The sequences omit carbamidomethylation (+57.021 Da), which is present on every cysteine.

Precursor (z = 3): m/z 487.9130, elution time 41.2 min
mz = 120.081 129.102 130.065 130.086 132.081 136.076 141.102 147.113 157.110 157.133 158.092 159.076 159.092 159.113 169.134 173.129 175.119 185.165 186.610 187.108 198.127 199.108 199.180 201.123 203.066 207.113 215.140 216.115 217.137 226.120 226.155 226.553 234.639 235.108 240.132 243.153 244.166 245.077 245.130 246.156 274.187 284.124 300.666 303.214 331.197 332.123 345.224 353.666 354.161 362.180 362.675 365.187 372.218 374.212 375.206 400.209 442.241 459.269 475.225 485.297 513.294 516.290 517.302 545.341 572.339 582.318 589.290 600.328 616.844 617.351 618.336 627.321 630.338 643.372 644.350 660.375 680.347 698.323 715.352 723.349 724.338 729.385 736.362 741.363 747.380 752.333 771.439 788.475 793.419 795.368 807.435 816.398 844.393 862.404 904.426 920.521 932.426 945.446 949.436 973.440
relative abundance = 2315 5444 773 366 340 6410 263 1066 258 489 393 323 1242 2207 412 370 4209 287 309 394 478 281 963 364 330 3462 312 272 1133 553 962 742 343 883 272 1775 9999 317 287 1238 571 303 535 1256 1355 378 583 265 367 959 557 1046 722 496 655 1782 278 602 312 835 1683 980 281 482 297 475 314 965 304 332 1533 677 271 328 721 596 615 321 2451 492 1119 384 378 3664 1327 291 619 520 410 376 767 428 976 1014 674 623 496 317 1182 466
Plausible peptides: {"RGWLSDEEWKR": 0.99}
PTMs: none
Monoisotopic mass: 1460.7161 Da
Error: +0.8 ppm
Share of listed intensity explained: 27%
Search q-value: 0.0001
From protein: Replicative DNA helicase (Ferpe_0238, H9UA44)
Location: 264-274
Protein's organism: Fervidobacterium pennivorans
Neutral mass: 1460.717 Da
Order not shown by the fragments: R1-W3
Peak identities:
157.11 y1-H2O
158.09 y1-NH3
159.09 Imm-W
175.12 y1
300.67 b5²⁺
303.21 y2
365.19 y5-H2O²⁺
372.22 a3
400.21 b3
475.23 y7²⁺
485.30 a4
513.29 b4
582.32 b5-H2O
600.33 b5
618.34 y4
698.32 b6-NH3
715.35 b6
747.38 y5
816.40 a7
844.39 b7
862.40 y6
945.45 a8
949.44 y7
973.44 b8

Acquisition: The material is from Fervidobacterium pennivorans DSM 9078. Sample details: strain: DSM 9078; genome: CP003260. Protein digestion was performed with trypsin. What were the spectra measured on? Orbitrap Exploris 480.